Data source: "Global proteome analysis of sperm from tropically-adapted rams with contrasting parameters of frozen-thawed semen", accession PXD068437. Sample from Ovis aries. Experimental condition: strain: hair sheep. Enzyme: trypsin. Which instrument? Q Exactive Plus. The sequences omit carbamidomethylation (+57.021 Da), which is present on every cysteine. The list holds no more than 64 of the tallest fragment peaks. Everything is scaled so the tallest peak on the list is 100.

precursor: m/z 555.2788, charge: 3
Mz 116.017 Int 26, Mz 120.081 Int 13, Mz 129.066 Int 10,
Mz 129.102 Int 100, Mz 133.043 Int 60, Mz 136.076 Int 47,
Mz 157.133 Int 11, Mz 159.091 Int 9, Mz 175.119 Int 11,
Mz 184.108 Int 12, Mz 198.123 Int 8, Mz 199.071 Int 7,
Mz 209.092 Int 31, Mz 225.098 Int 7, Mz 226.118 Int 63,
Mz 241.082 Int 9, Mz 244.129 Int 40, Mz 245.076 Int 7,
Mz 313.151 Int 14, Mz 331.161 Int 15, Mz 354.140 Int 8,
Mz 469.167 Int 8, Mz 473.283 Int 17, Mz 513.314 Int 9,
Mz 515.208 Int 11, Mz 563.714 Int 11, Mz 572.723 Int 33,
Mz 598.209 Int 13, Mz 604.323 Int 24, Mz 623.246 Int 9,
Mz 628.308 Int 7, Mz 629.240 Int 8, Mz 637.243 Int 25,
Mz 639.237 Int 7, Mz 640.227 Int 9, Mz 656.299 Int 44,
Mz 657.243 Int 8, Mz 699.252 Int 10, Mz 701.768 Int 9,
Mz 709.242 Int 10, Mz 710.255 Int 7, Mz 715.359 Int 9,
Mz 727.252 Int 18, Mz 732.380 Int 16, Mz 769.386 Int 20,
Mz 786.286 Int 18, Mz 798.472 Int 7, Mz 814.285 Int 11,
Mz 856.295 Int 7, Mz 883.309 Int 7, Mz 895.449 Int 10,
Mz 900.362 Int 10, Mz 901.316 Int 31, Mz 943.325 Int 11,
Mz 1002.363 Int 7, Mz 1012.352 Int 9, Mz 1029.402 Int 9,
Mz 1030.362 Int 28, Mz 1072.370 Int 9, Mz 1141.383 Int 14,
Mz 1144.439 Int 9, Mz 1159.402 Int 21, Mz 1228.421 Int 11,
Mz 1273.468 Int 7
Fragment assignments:
136.076: Y immonium
656.299: b6
604.323: y5
769.386: b7
473.283: y4
732.380: y6
175.119: y1
895.449: y7
715.359: y6-NH3
628.308: a6
Leading candidate: GRSPEEIYQMALNR
Estimated probability: 90%
Theoretical neutral mass: 1662.8148 Da
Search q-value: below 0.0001
Observed mass: 1662.815 Da
Order not fixed by the main ion series: G1-E6, A11-N13